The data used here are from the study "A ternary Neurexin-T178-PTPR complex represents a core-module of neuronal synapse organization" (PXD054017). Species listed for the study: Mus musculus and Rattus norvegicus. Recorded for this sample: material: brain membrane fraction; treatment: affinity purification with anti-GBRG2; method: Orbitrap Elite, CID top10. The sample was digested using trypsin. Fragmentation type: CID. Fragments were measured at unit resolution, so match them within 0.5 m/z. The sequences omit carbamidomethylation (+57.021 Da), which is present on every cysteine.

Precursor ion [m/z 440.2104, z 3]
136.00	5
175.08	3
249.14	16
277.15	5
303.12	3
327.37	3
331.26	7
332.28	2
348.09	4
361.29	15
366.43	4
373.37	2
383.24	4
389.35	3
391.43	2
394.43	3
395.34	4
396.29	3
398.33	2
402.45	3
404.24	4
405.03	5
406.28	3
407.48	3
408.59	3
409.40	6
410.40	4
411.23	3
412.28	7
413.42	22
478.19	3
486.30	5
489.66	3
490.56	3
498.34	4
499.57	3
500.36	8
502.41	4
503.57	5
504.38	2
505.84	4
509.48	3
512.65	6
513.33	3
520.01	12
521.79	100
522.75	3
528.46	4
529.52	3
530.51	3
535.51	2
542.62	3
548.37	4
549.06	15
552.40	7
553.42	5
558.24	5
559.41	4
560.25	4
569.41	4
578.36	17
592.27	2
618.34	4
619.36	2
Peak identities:
175.08 y1
249.14 y4++
521.79 y10-H2O++
Matches: {"EEAYMAAGHALR": 0.80}